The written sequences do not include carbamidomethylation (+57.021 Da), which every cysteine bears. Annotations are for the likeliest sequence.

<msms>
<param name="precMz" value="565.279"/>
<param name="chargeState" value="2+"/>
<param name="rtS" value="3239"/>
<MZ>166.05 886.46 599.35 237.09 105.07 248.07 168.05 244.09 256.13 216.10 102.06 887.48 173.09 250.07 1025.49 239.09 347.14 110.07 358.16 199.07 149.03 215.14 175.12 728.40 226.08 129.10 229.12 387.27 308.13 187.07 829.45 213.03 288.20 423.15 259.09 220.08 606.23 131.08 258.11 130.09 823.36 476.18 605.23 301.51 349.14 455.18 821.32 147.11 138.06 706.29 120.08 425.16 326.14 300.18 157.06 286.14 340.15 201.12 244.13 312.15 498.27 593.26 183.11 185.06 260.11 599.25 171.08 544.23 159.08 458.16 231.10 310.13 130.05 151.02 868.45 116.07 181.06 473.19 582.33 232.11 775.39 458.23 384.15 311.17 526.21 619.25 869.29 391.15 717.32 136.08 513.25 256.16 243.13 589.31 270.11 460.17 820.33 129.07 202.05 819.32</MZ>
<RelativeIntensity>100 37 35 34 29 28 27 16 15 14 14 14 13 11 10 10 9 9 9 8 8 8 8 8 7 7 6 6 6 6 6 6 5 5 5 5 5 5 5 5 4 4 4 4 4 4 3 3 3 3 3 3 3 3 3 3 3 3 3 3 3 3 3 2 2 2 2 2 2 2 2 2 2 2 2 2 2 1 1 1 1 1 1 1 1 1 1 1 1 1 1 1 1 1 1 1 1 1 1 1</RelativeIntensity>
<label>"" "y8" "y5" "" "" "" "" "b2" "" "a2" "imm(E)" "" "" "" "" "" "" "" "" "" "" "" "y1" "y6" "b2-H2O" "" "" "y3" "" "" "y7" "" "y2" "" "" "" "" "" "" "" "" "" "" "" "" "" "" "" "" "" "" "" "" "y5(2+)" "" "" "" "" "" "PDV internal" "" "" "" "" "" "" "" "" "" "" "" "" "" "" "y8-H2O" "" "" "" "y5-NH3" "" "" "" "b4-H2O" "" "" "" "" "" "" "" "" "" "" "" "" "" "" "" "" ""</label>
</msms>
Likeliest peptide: NEGTEPDVIR
ID confidence: firm
Could also be: -
Mods: none; Formula: C46H76N14O19; Intensity explained: 24%; Bond coverage: 7 of 9; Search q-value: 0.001; Neutral mass: 1128.543 Da

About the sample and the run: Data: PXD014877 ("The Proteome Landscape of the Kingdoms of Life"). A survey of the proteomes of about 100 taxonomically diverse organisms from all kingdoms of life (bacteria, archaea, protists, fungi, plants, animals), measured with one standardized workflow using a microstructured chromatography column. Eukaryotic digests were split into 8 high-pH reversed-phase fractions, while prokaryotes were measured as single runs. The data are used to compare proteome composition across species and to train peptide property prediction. Sample conditions: organism: Gallus gallus; fraction: high-pH fraction 7. Protease: trypsin. MS instrument: Q Exactive | fragmentation: HCD.